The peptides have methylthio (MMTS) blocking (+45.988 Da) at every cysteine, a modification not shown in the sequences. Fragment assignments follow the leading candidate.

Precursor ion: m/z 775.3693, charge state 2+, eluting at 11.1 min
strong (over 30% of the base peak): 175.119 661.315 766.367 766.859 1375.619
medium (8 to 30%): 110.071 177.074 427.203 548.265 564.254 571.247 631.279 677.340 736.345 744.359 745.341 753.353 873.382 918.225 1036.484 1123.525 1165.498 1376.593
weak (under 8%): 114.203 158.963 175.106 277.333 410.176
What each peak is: 175.12 is y1, 427.20 is y3, 564.25 is y4, 677.34 is y5, 1036.48 is y8, 661.32 is y10^2+, 744.36 is b6, 873.38 is b7, 1123.53 is b9, 1375.62 is b11, 410.18 is y3-NH3, 766.37 is p-H2O^2+, 766.86 is p-NH3^2+, 110.07 is immonium H
Rank 1: LDRETEELHHDR - 0.99
Modifications: none
Theoretical neutral mass: 1548.7281 Da
Error: -2.6 ppm
Bond coverage: 7 of 11
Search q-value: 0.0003
Precursor neutral mass: 1548.724 Da

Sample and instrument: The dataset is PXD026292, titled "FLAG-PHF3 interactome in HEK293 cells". Origin (species): Homo sapiens. The study identifies PHF3 as a reader of the phosphorylated RNA polymerase II C-terminal domain and a regulator of transcription and mRNA stability. This dataset maps the PHF3 interactome: FLAG-tagged PHF3 was transiently expressed in HEK293T cells and immunoprecipitated with anti-FLAG beads, with empty-vector immunoprecipitations as controls, across several independent experiments. Sample conditions: strain: HEK293T; material: cells (anti-FLAG immunoprecipitate); treatment: empty vector control; time: 48 h after transfection; extract: glycine eluate, trypsin digest. Digestion was done with trypsin. Data were collected with HCD fragmentation on Q Exactive.